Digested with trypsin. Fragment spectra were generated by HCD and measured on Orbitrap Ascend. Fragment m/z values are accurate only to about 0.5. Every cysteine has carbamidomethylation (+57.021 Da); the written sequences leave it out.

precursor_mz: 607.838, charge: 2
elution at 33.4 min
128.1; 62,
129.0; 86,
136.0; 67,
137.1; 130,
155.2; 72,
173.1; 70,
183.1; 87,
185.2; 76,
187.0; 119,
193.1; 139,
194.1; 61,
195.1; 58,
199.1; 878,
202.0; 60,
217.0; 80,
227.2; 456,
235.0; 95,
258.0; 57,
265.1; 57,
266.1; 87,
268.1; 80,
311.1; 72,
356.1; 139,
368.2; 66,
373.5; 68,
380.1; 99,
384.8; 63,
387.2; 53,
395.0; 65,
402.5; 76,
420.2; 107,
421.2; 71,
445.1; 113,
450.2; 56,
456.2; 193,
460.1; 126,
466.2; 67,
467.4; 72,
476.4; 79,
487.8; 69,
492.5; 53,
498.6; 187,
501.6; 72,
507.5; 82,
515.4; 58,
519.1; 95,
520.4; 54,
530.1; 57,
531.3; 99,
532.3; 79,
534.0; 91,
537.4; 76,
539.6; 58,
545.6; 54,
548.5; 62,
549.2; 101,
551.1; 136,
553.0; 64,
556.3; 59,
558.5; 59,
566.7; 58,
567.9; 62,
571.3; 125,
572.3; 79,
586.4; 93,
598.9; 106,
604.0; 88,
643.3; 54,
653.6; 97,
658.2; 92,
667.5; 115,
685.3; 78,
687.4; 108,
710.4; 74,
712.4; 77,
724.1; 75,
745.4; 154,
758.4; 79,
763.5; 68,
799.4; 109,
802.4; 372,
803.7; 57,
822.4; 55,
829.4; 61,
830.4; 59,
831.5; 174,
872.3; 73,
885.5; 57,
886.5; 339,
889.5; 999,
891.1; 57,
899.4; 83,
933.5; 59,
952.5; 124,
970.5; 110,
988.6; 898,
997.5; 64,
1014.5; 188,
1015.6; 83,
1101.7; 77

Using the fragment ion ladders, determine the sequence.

The precursor appears at m/z 607.838 with charge 2+; its neutral mass is 1213.661 Da.

In the y series, reading runs from the C-terminus and begins at water plus a proton (19.018):
y? 155.2: +136.2 = a gap, left open
y? 268.1: +112.9 = L/I
y? 456.2: +188.1 = a gap that could be G + M, or S + T
y? 571.3: +115.1 = D
y? 658.2: +86.9 = S
y? 745.4: +87.2 = S
y? 802.4: +57.0 = G
y? 889.5: +87.1 = S
y? 988.6: +99.1 = V
Subtracting the last y ion from MH+: 226.1 = a gap that could be E + P, or L/I + L/I

These steps get as far as (226.1 Da)VSGSSD(188.1 Da)L(136.2 Da), leaving the gaps open. I and L are not distinguished.

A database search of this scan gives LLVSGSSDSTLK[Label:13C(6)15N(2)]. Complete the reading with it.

226.1 Da is LL, whose residues add up to 226.168.
188.1 Da is ST, whose residues add up to 188.080.
136.2 Da is K[Label:13C(6)15N(2)], whose residues add up to 136.109.
Calculated mass 1213.665 Da; observed 1213.661 Da.

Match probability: 0.99
Fragment ions:
155.2  y1 +K[Label:13C(6)15N(2)]
268.1  y2 +L
456.2  y4 +ST
571.3  y5 +D
658.2  y6 +S
745.4  y7 +S
802.4  y8 +G
889.5  y9 +S
445.1  y9²⁺
988.6  y10 +V
227.2  b2 +LL
137.1  y1-H2O
970.5  y10-H2O
199.1  a2
598.9  precursor-H2O²⁺